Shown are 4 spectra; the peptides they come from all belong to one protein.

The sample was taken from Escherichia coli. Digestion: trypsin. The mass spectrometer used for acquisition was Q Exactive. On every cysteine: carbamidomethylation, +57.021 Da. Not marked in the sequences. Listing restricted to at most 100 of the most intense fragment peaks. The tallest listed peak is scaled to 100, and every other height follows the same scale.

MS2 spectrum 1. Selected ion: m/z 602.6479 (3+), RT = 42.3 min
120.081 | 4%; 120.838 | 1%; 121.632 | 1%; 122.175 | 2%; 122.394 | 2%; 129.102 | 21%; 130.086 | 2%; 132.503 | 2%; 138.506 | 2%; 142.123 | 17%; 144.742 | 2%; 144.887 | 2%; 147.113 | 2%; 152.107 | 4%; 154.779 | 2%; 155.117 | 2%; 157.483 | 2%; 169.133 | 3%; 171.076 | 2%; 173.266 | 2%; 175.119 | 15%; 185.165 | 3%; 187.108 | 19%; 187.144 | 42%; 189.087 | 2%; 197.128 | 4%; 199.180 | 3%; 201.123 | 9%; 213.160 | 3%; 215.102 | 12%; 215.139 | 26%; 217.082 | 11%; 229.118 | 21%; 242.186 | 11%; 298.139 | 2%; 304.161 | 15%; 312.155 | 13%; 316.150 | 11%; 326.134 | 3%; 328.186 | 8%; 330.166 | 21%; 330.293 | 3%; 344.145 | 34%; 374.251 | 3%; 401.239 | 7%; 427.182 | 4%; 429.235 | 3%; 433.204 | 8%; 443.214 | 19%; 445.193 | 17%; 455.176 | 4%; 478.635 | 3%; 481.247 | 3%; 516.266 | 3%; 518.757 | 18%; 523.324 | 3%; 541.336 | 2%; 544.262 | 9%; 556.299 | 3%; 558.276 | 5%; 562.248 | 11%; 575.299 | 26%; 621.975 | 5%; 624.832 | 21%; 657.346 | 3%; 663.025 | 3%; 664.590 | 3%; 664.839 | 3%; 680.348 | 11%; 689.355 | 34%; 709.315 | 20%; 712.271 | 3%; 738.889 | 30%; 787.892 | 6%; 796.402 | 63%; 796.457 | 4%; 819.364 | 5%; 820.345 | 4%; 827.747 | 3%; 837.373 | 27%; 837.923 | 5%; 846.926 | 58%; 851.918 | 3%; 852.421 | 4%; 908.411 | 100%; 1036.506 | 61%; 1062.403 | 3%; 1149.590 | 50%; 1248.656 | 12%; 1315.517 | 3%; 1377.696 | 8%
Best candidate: ITDVEVLKAQFEEER
Confidence: 99%
Ions assigned:
ion	m/z
F immonium	120.081
y1	175.119
internal-VL-CO	185.165
internal-DV-CO	187.108
a2	187.144
internal-TD-CO	189.087
b2-H2O	197.128
internal-VE-CO	201.123
internal-VL	213.160
internal-DV	215.102
b2	215.139
internal-TD	217.082
internal-VE	229.118
internal-LK	242.186
internal-TDV-H2O	298.139
y2	304.161
b3-H2O	312.155
internal-TDV	316.150
internal-DVE-H2O	326.134
internal-VEV	328.186
b3	330.166
internal-DVE	344.145
a4	401.239
b4	429.235
y3	433.204
internal-DVEV	443.214
internal-TDVE	445.193
y8++	518.757
b5	558.276
y4	562.248
y9++	575.299
y10++	624.832
b6	657.346
y11-H2O++	680.348
y11++	689.355
y5	709.315
y12++	738.889
y13-NH3++	787.892
y13++	796.402
y6-H2O	819.364
y6-NH3	820.345
y6	837.373
y14-H2O++	837.923
y14++	846.926
y7	908.411
y8	1036.506
y9	1149.590
y10	1248.656
y11	1377.696

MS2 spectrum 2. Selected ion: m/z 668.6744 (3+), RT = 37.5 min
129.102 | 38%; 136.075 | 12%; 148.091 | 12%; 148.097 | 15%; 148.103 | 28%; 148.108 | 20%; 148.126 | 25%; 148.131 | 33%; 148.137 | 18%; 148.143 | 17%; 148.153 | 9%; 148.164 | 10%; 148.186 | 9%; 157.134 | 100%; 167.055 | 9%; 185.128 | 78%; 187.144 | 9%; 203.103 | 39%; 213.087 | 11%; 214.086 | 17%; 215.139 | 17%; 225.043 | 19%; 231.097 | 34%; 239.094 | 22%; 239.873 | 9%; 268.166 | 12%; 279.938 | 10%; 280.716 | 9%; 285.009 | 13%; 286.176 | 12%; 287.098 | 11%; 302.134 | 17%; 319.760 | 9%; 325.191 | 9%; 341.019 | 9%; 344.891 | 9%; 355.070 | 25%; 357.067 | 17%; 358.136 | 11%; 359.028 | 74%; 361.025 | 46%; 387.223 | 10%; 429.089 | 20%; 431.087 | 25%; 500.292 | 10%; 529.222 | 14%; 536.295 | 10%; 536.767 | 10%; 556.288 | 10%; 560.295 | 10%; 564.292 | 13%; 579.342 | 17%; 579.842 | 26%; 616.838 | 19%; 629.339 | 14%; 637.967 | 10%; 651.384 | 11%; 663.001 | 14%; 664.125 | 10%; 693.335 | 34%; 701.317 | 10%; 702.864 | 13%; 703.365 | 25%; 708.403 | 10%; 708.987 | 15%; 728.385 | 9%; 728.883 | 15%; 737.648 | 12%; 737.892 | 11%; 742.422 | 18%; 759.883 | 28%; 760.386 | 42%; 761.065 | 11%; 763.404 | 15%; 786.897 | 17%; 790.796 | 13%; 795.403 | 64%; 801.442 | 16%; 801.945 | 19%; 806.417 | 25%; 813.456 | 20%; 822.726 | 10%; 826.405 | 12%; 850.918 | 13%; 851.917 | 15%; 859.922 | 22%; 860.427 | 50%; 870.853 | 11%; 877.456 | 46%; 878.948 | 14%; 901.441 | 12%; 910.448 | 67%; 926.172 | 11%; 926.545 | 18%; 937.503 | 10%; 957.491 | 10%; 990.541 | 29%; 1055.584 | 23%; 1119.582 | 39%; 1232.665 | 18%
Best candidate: ALTEANGDIELAIENM[Oxidation]RK
Confidence: 99%
Ions assigned:
ion	m/z
y1-H2O	129.102
a2	157.134
b2	185.128
b3-H2O	268.166
b3	286.176
internal-NGD	287.098
internal-TEA	302.134
internal-ANGD	358.136
y4-CH4SO	500.292
y9++	560.295
y4	564.292
y10++	616.838
y5-CH4SO	629.339
p-NH3+++	663.001
y5	693.335
y12++	702.864
y6-CH4SO	742.422
y13++	759.883
y13++ iso1	760.386
y14-CH4SO++	763.404
y14++	795.403
y6	806.417
y7-CH4SO	813.456
y15-H2O++	850.918
y15++	859.922
y7-NH3	860.427
y7	877.456
y16-H2O++	901.441
y16++	910.448
y8-CH4SO	926.545
y8	990.541
y9-CH4SO	1055.584
y9	1119.582
y10	1232.665

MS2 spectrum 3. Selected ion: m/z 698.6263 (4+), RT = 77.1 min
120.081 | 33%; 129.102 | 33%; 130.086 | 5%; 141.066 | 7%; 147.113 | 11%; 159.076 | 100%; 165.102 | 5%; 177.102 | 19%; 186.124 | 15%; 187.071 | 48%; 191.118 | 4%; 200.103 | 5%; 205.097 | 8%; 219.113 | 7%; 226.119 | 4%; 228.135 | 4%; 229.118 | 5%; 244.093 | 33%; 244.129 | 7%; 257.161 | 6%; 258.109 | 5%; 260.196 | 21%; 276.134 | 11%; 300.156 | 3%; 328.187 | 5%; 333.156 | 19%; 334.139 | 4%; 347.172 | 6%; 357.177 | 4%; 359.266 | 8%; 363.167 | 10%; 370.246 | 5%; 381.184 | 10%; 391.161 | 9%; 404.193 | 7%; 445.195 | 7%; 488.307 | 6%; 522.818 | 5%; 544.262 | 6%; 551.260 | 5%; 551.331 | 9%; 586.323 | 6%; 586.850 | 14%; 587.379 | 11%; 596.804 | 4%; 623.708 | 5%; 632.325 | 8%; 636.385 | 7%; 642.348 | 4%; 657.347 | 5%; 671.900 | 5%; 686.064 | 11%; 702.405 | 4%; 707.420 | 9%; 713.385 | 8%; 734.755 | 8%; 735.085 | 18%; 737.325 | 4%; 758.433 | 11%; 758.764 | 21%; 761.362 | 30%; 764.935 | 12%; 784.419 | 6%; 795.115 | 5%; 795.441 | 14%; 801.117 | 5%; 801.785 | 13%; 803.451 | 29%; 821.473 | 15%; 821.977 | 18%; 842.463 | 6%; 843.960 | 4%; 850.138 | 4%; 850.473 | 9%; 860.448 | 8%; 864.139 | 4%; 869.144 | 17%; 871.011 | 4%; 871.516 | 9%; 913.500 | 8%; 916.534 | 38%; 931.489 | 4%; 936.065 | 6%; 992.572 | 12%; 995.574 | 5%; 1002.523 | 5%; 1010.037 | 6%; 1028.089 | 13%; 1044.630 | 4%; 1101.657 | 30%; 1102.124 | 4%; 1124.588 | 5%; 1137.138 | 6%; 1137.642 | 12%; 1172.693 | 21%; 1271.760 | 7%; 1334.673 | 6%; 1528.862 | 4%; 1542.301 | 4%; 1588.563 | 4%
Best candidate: DAGFQAFADKVLDAAVAGKITDVEVLK
Confidence: 99%
Ions assigned:
ion	m/z
F immonium	120.081
y1-H2O	129.102
y1-NH3	130.086
y1	147.113
a2	159.076
internal-GF-CO	177.102
internal-GK	186.124
b2	187.071
internal-AF-CO	191.118
internal-QA	200.103
internal-GF	205.097
internal-AF	219.113
internal-VAG	228.135
internal-LD	229.118
b3	244.093
internal-DK	244.129
internal-AGK	257.161
internal-DAA	258.109
y2	260.196
internal-FQ	276.134
internal-LDA	300.156
internal-VLD	328.187
internal-GFQ	333.156
internal-FAD	334.139
internal-FQA	347.172
internal-DAAV	357.177
y3	359.266
a4	363.167
internal-AGKI	370.246
b4	391.161
internal-AGFQ	404.193
internal-TDVE	445.195
y4	488.307
y9++	522.818
y10++	551.331
y11++	586.850
y5	587.379
y18+++	623.708
b12++	632.325
y12++	636.385
y13++	671.900
y6	702.405
y14++	707.420
y21+++	734.755
y21+++ iso1	735.085
b7	737.325
y22+++	758.433
y22+++ iso1	758.764
y15++	764.935
y23+++	801.117
y7	803.451
y16++	821.473
y16++ iso1	821.977
y24+++	850.138
y24+++ iso1	850.473
y25+++	869.144
y17++	871.011
y8	916.534
y19++	992.572
y20++	1028.089
y9	1044.630
y10	1101.657
y22++	1137.138
y22++ iso1	1137.642
y11	1172.693
y12	1271.760
y15	1528.862

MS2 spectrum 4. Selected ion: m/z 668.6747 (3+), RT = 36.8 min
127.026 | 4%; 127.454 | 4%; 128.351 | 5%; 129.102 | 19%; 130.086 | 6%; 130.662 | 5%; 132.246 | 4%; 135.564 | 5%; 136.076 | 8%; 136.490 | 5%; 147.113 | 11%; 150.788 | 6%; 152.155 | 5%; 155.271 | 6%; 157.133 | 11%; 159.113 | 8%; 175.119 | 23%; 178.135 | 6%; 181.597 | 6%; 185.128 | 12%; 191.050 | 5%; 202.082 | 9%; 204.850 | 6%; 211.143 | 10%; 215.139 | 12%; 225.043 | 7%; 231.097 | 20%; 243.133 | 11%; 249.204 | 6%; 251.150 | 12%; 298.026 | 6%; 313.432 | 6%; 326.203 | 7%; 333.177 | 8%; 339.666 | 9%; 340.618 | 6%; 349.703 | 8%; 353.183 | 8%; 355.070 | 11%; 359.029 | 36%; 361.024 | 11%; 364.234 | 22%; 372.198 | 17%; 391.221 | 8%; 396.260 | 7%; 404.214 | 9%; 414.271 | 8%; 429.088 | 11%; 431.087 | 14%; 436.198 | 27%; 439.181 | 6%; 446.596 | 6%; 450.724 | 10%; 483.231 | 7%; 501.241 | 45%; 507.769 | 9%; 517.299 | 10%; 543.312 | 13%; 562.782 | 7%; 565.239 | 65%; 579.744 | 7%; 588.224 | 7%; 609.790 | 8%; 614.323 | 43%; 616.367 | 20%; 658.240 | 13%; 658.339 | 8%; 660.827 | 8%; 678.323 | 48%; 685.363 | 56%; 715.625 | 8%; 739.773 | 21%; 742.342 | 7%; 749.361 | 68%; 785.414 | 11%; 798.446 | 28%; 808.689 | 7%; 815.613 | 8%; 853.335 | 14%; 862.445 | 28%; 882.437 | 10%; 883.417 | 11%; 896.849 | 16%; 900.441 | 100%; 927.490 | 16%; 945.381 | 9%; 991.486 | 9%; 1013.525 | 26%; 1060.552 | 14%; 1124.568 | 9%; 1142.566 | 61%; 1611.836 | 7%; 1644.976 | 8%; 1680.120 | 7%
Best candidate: KALTEANGDIELAIENM[Oxidation]R
Confidence: 99%
Ions assigned:
ion	m/z
y1	175.119
y5++	339.666
y3-CH4SO	372.198
b4-H2O	396.260
b4	414.271
y3	436.198
b9++	450.724
y4-CH4SO	501.241
b5	543.312
b11-H2O++	562.782
y4	565.239
y5-CH4SO	614.323
y5	678.323
y6-CH4SO	685.363
y6	749.361
b8	785.414
y7-CH4SO	798.446
y7	862.445
b9-H2O	882.437
b9-NH3	883.417
b9	900.441
y8-CH4SO	927.490
y8	991.486
b10	1013.525
b11	1142.566

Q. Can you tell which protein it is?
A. Elongation factor Ts (tsf, P0A6P3).

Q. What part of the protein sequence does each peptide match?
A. KALTEANGDIELAIENMR (25-42), ALTEANGDIELAIENMRK (26-43), DAGFQAFADKVLDAAVAGKITDVEVLK (86-112), ITDVEVLKAQFEEER (105-119).

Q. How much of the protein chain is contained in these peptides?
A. 53 of 283 residues, which is 19%.